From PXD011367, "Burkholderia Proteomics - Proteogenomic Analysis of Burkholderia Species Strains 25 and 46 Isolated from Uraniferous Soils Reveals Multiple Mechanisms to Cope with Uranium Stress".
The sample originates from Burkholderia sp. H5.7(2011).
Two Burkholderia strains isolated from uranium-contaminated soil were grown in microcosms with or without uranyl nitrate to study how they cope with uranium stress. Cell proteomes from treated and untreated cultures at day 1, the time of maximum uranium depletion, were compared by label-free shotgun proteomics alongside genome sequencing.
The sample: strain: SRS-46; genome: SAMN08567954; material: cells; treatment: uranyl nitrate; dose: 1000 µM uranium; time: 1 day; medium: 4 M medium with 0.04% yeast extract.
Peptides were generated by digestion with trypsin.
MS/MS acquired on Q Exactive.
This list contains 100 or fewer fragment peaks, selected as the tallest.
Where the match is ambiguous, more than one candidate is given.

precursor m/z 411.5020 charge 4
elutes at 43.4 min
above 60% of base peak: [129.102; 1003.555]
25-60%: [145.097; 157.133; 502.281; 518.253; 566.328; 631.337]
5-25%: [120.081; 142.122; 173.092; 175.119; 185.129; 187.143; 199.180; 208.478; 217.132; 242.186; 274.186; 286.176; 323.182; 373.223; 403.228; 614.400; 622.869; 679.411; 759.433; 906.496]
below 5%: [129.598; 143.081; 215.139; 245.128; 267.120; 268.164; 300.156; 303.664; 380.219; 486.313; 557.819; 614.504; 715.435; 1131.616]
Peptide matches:
#1 ITAIIKPFKLDEVR	99%
Molecular formula: C77H131N19O20; Matched intensity: 75%; Measured neutral mass: 1641.979 Da; Residues whose order the peaks leave open: I1-T2
Assigned peaks: 120.081 -> imm(F) | 145.097 -> internal TA-CO | 157.133 -> internal AI-CO | 173.092 -> internal TA | 175.119 -> y1 | 185.129 -> internal AI | 187.143 -> a2 | 215.139 -> b2 | 217.132 -> internal PF-CO | 242.186 -> internal IK | 245.128 -> internal PF | 268.164 -> b3-H2O | 274.186 -> y2 | 286.176 -> b3 | 373.223 -> internal KPF | 380.219 -> y6^2 | 403.228 -> y3 | 502.281 -> y8^2 | 518.253 -> y4 | 557.819 -> y9-NH3^2 | 566.328 -> y9^2 | 622.869 -> y10^2 | 631.337 -> y5 | 679.411 -> y11^2 | 759.433 -> y6 | 906.496 -> y7 | 1003.555 -> y8